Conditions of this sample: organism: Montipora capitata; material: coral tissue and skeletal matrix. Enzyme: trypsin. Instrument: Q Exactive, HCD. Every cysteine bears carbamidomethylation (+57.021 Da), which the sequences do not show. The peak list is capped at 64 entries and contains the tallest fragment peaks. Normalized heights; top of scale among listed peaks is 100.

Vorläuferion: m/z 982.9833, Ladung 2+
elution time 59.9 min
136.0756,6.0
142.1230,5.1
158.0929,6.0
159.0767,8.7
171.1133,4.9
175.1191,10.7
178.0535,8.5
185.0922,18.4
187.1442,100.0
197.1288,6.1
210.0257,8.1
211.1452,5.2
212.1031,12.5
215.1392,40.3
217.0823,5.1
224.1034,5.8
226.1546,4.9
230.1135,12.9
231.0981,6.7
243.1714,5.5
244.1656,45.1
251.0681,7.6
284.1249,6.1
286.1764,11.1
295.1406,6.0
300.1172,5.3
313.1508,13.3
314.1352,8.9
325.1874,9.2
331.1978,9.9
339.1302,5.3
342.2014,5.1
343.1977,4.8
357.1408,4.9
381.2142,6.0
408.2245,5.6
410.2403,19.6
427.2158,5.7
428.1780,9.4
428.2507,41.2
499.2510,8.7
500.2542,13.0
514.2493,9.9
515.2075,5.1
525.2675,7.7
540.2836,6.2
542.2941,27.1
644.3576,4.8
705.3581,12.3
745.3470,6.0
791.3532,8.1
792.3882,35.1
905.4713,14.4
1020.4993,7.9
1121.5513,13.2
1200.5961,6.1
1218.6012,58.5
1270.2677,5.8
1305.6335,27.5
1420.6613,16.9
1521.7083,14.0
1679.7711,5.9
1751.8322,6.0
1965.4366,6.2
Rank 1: TIAGTTDSPTDLSYNPSPK [99%]
Mods: none | Elemental formula: C84H133N21O33 | Share of listed intensity explained: 75% | Bond coverage: 16 of 18 | Neutral mass: 1963.952 Da | Residues whose order the peaks leave open: T1-I2, P18-K19
What each peak is:
  244.1656 y2
  331.1978 y3
  428.2507 y4
  542.2941 y5
  705.3581 y6
  792.3882 y7
  905.4713 y8
  1020.4993 y9
  1121.5513 y10
  1218.6012 y11
  1305.6335 y12
  1420.6613 y13
  1521.7083 y14
  1679.7711 y16
  215.1392 b2
  286.1764 b3
  343.1977 b4
  226.1546 y2-H2O
  410.2403 y4-H2O
  525.2675 y5-NH3
  1200.5961 y11-H2O
  197.1288 b2-H2O
  325.1874 b4-H2O
  187.1442 a2
  159.0767 internal GT
  185.0922 internal SP
  212.1031 internal NP
  217.0823 internal TD
  230.1135 internal AGT
  300.1172 internal DSP
  314.1352 internal PTD
  427.2158 internal PTDL
  514.2493 internal PTDLS
  136.0756 immonium Y